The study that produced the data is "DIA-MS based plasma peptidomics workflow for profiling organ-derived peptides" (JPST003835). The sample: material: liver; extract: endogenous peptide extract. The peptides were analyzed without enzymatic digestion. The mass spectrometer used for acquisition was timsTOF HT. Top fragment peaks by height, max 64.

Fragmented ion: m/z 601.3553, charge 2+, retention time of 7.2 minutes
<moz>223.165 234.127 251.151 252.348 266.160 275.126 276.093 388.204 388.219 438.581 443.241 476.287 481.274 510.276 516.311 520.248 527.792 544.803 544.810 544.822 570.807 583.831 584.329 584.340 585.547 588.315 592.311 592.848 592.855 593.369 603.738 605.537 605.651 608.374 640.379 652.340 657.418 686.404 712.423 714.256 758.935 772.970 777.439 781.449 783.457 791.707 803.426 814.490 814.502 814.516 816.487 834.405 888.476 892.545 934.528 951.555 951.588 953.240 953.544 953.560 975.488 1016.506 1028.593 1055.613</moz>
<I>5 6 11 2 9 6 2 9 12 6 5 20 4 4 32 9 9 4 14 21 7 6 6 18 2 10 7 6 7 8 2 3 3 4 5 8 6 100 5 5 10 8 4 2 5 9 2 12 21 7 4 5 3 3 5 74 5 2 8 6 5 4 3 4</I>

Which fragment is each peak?
686.404 is y6+; 814.502 is y7+ +K; 951.555 is y8+ +H; 476.287 is y8++; 544.810 is y9++ +H; 251.151 is b2+ +LH; 388.204 is b3+ +H; 516.311 is b4+ +K; 712.423 is b6+ +PV; 934.528 is y8-NH3+; 592.848 is precursor-NH3++; 266.160 is internal HK; 275.126 is internal HH

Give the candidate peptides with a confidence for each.
LHHKPVMALR
Est. probability: 0.99

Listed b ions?
b2, b3, b4 and b6.

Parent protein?
Alpha-aminoadipic semialdehyde synthase, mitochondrial (Aass, Q99K67), residues 20 to 29.

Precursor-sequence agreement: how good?
Error +3.9 ppm vs. calculated m/z 601.3530.

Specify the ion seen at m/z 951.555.
Identity of m/z 951.555: y8+ - the last 8 residues (HKPVMALR), charge 1+.